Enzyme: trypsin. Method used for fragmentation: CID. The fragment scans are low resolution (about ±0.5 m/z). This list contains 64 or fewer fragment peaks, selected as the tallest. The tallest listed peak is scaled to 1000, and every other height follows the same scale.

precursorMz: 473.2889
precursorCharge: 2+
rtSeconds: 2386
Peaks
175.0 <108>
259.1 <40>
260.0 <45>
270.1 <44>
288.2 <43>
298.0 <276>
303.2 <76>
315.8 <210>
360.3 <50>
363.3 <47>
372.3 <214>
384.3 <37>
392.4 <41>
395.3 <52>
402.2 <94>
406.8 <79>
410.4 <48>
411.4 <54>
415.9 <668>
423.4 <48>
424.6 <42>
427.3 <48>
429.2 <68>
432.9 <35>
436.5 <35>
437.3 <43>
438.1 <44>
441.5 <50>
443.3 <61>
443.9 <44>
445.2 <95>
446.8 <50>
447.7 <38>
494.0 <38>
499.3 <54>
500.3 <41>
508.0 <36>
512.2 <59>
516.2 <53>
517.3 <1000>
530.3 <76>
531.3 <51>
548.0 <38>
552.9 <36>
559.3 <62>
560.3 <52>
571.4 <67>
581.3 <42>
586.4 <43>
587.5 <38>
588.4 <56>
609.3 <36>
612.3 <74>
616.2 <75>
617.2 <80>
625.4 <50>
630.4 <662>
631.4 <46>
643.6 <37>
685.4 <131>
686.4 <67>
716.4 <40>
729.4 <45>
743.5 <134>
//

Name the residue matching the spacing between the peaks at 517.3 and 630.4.
Taking the difference yields 113.1, in agreement with leucine or isoleucine (L/I), residue mass 113.1.

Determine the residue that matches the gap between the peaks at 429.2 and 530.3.
Difference 101.1, in line with threonine (T) (residue mass 101.0).

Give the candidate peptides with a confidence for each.
  DSLLTLKR (confident)

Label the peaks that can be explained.
303.2 = y2 | 517.3 = y4 | 630.4 = y5 | 315.8 = y5++ | 743.5 = y6 | 372.3 = y6++ | 415.9 = y7++ | 429.2 = b4 | 530.3 = b5 | 499.3 = y4-H2O | 612.3 = y5-H2O | 298.0 = b3-H2O | 512.2 = b5-H2O | 625.4 = b6-H2O | 288.2 = a3 | 175.0 = a2 or y1 | 631.4 = y5 iso1

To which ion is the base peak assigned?
At m/z 517.3 the ion is y4, which denotes the last 4 residues (TLKR), charge 1+.

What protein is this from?
Intersectin-1 (Itsn1, Q9Z0R4, Mus musculus), residues 562 to 569 (not unique: other genes encoding it, 1).

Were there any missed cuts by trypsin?
Missed cleavages: 1; C-terminal to K7.